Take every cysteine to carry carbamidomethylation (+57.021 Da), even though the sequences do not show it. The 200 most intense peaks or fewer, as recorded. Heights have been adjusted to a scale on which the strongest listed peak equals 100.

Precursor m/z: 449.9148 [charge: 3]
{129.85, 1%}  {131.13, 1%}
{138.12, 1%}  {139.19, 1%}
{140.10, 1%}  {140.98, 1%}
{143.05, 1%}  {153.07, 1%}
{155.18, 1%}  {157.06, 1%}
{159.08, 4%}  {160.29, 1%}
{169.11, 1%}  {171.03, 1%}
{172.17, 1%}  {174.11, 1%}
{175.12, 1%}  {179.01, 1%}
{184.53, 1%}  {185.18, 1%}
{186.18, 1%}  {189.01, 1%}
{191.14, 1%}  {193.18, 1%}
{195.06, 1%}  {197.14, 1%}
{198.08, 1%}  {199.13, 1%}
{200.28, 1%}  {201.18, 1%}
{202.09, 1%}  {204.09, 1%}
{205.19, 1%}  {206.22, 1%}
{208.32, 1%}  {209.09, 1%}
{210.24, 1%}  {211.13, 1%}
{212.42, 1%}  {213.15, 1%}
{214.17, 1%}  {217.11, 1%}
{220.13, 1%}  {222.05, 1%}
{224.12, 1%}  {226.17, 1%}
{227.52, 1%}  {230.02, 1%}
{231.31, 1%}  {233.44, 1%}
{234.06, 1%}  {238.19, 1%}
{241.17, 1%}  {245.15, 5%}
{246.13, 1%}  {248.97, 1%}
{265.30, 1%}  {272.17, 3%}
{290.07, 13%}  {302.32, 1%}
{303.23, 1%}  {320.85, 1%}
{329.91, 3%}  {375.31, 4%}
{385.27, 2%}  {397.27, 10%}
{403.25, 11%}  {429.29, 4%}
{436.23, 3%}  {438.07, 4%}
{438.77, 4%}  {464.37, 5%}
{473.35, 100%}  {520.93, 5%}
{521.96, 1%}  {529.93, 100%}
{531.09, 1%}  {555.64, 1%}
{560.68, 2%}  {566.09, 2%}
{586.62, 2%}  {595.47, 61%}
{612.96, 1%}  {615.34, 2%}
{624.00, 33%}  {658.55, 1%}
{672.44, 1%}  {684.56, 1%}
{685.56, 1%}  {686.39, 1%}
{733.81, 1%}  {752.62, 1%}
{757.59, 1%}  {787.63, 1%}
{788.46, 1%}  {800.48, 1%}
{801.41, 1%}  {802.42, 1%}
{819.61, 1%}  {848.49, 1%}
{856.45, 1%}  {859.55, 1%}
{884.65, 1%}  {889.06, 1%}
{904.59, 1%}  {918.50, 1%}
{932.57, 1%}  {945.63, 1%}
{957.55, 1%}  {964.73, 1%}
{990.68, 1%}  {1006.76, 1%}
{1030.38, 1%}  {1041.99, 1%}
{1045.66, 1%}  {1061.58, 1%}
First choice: TGMLGTEEIIKR (99%)
Modifications: none | Molecular formula: C57H102N16O19S | Precursor error: -0.2 ppm | Intensity explained: 85% | Cleavages seen: 5 of 11 | Protein: pyridoxal kinase (thiD, A0A0H3K777) | Location: 78-89
Fragment matches:
159.08,b2
290.07,b3
329.91,y5^2+
375.31,a4
397.27,y10^3+
403.25,b4
464.37,y8-H2O^2+
473.35,y8^2+
520.93,y9-H2O^2+
529.93,y9^2+
595.47,y10^2+
624.00,y11^2+

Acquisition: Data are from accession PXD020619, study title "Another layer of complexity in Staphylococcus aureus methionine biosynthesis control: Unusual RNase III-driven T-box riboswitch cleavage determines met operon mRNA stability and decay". The sample was sourced from Staphylococcus aureus subsp. aureus str. Newman. Experimental condition: strain: Newman; material: cells; medium: chemically defined medium without methionine; treatment: methionine addition after methionine deprivation; dose: 10 mM methionine. The protease used was trypsin. Fragment m/z values are accurate only to about 0.5.